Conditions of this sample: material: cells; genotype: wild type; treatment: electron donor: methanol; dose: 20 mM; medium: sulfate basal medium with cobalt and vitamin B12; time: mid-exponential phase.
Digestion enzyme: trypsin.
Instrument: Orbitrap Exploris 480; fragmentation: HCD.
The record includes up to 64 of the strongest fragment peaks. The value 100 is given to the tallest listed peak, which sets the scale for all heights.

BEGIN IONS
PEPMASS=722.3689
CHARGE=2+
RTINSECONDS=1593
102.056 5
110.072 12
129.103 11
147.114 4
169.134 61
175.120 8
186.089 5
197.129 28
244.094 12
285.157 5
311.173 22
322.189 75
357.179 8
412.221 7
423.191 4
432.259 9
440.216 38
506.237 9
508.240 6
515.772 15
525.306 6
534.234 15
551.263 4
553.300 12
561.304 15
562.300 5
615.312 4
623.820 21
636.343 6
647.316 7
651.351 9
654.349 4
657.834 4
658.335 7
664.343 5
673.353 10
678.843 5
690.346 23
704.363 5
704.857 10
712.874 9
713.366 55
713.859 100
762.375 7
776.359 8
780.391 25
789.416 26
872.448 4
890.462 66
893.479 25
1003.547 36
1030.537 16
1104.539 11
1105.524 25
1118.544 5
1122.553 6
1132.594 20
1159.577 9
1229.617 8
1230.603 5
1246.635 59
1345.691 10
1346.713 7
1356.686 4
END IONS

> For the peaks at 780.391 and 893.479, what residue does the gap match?
The gap comes to 113.088. The residue that fits is leucine or isoleucine (L/I), residue mass 113.084.

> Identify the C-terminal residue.
R = arginine.

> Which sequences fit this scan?
* QGVEHLETLDFR: firm

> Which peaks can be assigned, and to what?
precursor-NH3++ 713.86 | y2 322.19 | precursor-H2O++ 713.37 | y6 780.39 | y7 893.48 | b10-NH3 1105.52 | y8 1030.54 | b5-NH3 534.23 | y8++ 515.77 | immonium H 110.07 | b10-H2O 1104.54 | y5 651.35 | y9 1159.58 | b7-NH3 776.36 | y1 175.12 | b6-NH3 647.32 | y11++ 658.34 | y6-H2O 762.38 | b10 1122.55 | b6 664.34 | b3 285.16 | immonium E 102.06 | b2 186.09 | b5 551.26

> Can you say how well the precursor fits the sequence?
The expected m/z is 722.3650, making the error +5.4 ppm.

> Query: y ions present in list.
y1, y2, y5, y6, y7, y8, y9 and y11.